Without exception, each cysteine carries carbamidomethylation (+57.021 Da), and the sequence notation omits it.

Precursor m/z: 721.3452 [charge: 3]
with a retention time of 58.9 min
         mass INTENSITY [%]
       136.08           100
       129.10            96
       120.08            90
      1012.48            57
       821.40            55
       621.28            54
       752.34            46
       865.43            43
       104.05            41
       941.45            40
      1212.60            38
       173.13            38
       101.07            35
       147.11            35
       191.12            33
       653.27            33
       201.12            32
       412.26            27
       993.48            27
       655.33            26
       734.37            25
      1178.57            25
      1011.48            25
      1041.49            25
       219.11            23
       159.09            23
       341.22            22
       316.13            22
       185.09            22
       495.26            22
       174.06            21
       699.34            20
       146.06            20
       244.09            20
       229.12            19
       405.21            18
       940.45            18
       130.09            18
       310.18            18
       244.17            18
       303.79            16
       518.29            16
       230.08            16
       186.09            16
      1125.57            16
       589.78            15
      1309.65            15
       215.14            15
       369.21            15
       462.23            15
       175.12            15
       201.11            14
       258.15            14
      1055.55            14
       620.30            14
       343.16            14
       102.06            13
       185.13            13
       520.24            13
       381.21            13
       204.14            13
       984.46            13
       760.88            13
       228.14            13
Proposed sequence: [Acetyl]-MNEVHVIQQGYSLTDSNGK (prob. 99%)
Mods: acetylation on the N-terminus
Elemental formula: C91H144N26O33S
Mass error: +1.3 ppm
Share of listed intensity explained: 48%
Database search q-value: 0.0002
Source protein: Metallo-beta-lactamase domain-containing protein 1-like (LOC116291890, A0A6P8HGL4)
Observed mass: 2161.014 Da
Peaks accounted for:
Q immonium	101.07
E immonium	102.06
M immonium	104.05
y1-18	129.10
y1-17	130.09
Y immonium	136.08
a1	146.06
y1	147.11
b1	174.06
y2	204.14
internal VIQ	341.22
internal NEV	343.16
y4	405.21
y5	520.24
b10^2	589.78
y6	621.28
b5	653.27
y7	734.37
b6	752.34
y8	821.40
b7	865.43
y9	984.46
b8	993.48
y10	1041.49
b10	1178.57

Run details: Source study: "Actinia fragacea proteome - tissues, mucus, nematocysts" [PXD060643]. The sample originates from Actinia fragacea. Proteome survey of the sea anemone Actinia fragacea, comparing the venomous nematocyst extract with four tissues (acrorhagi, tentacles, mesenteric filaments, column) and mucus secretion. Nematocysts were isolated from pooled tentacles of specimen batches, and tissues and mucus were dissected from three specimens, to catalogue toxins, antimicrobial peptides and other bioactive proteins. Conditions of this sample: extract: SDT buffer protein extract, trypsin digest. Digested with trypsin. Spectra were recorded on Q Exactive HF using HCD fragmentation.